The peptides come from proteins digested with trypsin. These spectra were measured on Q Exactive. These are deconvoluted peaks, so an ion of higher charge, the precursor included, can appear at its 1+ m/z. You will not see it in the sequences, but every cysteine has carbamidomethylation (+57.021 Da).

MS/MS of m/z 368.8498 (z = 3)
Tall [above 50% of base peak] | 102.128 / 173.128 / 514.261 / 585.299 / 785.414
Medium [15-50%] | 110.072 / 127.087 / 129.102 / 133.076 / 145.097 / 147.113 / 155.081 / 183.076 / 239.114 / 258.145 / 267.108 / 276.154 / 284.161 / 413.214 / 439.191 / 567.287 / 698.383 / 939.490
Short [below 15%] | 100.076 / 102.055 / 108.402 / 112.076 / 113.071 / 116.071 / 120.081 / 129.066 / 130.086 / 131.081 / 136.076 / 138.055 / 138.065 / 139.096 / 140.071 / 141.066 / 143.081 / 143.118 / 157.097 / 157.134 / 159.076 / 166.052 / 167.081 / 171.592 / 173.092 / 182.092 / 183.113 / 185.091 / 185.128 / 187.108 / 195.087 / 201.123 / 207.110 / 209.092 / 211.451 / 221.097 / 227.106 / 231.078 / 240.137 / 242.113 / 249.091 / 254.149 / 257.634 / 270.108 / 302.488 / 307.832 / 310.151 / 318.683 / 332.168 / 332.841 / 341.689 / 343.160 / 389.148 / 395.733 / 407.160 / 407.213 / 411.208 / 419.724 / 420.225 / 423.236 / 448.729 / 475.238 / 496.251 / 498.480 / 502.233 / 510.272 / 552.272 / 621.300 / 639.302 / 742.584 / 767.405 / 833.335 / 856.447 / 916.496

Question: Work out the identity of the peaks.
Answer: 102.055: immonium E, 110.072: immonium H, 129.102: y1-18, 130.086: y1-17, 131.081: internal AS-28, 141.066: internal AS-18, 145.097: internal TA-28, 147.113: y1, 155.081: internal TA-18, 157.134: internal LA-28, 159.076: internal AS, 173.092: internal TA, 173.128: internal SL-28, 183.113: internal SL-18, 185.091: b2-64, 185.128: internal LA, 201.123: internal SL, 207.110: y3^2, 221.097: a2, 231.078: b2-18, 239.114: internal TH, 249.091: b2, 257.634: y4^2, 258.145: y2-18, 267.108: internal HE, 276.154: y2, 310.151: internal ATH, 343.160: b4-64, 389.148: b4-18, 407.160: b4, 413.214: y3, 419.724: y8-18^2, 423.236: internal LATH, 439.191: internal ATHE, 496.251: y4-18, 502.233: b5-18, 514.261: y4, 567.287: y5-18, 585.299: y5, 698.383: y6, 767.405: y7-18, 785.414: y7, 856.447: y8, 939.490: y9-18

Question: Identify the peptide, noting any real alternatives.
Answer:
* M(+15.99)TASLATHEK, 99%

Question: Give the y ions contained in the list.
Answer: y1, y2, y3, y4, y5, y6, y7 and y8.

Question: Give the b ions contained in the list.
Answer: b2 and b4.